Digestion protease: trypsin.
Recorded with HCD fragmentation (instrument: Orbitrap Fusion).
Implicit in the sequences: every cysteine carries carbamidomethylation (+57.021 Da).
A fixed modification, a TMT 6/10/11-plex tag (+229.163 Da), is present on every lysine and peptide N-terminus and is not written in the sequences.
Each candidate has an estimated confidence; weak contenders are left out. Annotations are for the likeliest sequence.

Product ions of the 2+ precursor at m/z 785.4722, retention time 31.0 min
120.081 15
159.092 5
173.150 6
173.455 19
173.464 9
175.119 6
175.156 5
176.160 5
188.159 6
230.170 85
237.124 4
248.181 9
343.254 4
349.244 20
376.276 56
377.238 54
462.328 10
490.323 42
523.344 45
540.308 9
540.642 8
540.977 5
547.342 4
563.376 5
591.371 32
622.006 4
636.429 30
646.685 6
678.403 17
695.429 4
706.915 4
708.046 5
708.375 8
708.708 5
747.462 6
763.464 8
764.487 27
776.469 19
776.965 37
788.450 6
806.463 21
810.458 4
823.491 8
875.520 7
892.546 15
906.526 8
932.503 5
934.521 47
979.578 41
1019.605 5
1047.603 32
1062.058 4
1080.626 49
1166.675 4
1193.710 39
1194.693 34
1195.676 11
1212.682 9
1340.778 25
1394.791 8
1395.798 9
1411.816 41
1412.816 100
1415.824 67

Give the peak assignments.
376.28 y1, 523.34 y2, 636.43 y3, 764.49 y4, 892.55 y5, 979.58 y6, 1080.63 y7, 1193.71 y8, 377.24 b1, 490.32 b2, 591.37 b3, 678.40 b4, 806.46 b5, 934.52 b6, 1047.60 b7, 747.46 y4-NH3, 875.52 y5-NH3, 788.45 b5-H2O, 349.24 a1, 462.33 a2, 563.38 a3, 906.53 a6, 1019.61 a7, 776.47 precursor-H2O^2+, 776.97 precursor-NH3^2+, 120.08 imm(F), 230.17 tag ion

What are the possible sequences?
FLTSQQLFK
How sure: 0.99

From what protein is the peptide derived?
Brefeldin A-inhibited guanine nucleotide-exchange protein 1 (ARFGEF1, Q9Y6D6), residues 1673 to 1681.